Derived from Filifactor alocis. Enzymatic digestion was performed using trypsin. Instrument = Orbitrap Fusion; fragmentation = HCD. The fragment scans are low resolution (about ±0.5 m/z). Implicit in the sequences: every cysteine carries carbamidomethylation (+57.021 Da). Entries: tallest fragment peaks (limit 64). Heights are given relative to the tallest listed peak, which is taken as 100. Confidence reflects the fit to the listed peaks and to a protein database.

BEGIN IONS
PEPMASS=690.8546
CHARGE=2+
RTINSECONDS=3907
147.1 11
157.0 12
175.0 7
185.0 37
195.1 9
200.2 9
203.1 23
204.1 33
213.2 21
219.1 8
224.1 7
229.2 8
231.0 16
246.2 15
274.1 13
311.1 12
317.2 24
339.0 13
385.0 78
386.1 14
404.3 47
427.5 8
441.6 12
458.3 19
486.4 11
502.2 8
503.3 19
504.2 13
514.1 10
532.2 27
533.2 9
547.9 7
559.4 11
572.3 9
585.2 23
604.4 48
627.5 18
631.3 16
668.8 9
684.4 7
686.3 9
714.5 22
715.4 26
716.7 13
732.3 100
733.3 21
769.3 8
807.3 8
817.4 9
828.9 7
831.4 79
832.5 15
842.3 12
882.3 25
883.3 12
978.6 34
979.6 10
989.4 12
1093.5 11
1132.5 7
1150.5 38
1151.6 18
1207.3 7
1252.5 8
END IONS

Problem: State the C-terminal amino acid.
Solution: K, lysine.

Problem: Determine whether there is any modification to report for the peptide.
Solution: None to report.

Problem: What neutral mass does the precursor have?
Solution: It is 1379.695 Da, since (m/z − 1.00728) × 2 gives that value.

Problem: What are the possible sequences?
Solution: ETGDFVQTVSLGK, 99%

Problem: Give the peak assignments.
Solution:
m/z 147.1: y1
m/z 203.1: a2
m/z 204.1: y2
m/z 213.2: b2-H2O
m/z 231.0: b2
m/z 317.2: y3
m/z 385.0: b4-H2O
m/z 386.1: b4-H2O iso1
m/z 404.3: y4
m/z 503.3: y5
m/z 532.2: b5-H2O
m/z 533.2: b5-H2O iso1
m/z 604.4: y6
m/z 631.3: b6-H2O
m/z 715.4: y7-NH3
m/z 732.3: y7
m/z 733.3: y7 iso1
m/z 831.4: y8
m/z 832.5: y8 iso1
m/z 978.6: y9
m/z 979.6: y9 iso1
m/z 1093.5: y10
m/z 1132.5: y11-H2O
m/z 1150.5: y11
m/z 1151.6: y11 iso1

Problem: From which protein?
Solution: EDD domain protein, DegV family (HMPREF0389_01363, D6GTC5), residues 146 to 158.

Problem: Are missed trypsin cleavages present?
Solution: No missed sites.

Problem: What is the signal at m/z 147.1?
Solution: Ion: y1. m/z: 147.1. Corresponds to the last residue (K), charge 1+.

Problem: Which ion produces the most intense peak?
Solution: The peak at m/z 732.3 is assigned to y7, which represents the last 7 residues (QTVSLGK), charge 1+.